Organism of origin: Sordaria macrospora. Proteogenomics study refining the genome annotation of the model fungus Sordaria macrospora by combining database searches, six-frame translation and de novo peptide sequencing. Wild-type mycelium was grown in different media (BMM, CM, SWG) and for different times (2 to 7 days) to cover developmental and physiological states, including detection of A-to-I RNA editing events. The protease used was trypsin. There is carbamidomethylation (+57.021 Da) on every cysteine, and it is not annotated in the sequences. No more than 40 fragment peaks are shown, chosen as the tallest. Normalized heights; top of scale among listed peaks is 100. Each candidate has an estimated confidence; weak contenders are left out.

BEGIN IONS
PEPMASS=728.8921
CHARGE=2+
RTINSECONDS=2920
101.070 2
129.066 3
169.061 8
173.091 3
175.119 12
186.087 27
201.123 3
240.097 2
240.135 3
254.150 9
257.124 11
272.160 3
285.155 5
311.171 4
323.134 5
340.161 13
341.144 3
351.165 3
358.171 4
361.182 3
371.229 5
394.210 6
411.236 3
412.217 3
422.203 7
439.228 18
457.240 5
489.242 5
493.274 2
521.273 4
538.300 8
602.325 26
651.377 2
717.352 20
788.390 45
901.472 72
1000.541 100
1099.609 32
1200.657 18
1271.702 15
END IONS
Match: GQATVVIADIQADR
Confidence in the match: 0.99
Error: +1.0 ppm
Share of listed intensity explained: 91%
Protein match: Enoyl reductase (ER) domain-containing protein (SMACR_06812, A0A8S8ZI93)
Precursor neutral mass: 1455.770 Da
Order not fixed by the main ion series: G1-Q2, A12-D13
Explained peaks: 175.119 y1+, 361.182 y3+, 489.242 y4+, 602.325 y5+, 717.352 y6+, 788.390 y7+, 901.472 y8+, 1000.541 y9+, 1099.609 y10+, 1200.657 y11+, 1271.702 y12+, 186.087 b2+, 257.124 b3+, 358.171 b4+, 457.240 b5+, 169.061 b2-NH3+, 240.097 b3-NH3+, 340.161 b4-H2O+, 341.144 b4-NH3+, 439.228 b5-H2O+, 538.300 b6-H2O+, 651.377 b7-H2O+, 173.091 int. AT, 201.123 int. TV, 254.150 int. ATV-H2O, 272.160 int. ATV, 371.229 int. ATVV, 101.070 imm(Q)